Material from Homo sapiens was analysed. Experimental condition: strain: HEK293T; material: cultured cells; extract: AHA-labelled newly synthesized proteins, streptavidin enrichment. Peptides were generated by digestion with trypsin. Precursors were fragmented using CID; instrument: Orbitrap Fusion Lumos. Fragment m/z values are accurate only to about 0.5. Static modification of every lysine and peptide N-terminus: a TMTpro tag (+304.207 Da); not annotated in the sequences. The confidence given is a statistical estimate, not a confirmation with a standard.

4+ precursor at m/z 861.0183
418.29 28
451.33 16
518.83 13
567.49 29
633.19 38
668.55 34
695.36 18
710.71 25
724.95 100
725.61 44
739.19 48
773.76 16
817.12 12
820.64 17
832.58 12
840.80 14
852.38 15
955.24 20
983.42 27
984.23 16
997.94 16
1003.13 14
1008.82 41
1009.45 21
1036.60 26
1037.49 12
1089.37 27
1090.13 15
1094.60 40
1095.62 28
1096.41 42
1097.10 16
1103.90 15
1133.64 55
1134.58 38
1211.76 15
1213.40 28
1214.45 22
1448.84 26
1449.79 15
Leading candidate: IPYVDTQGQLIKPDKPNGIK - high
Modifications: only the fixed ones; Monoisotopic mass: 3440.0549 Da; Share of listed intensity explained: 29%; Backbone bonds with an ion: 8 of 19; Taxon: Homo sapiens; Neutral mass: 3440.044 Da; Order not shown by the fragments: P2-T6, Q7-L10, P13-D14, P16-I19
Ion assignments:
* 418.29 = b_1
* 451.33 = y_1
* 633.19 = y_6^2+
* 710.71 = b_10^2+
* 739.19 = y_8^2+
* 817.12 = y_14^3+
* 832.58 = y_5
* 955.24 = y_9^2+
* 983.42 = b_12^2+
* 997.94 = b_19^3+
* 1008.82 = y_19^3+
* 1089.37 = b_14^2+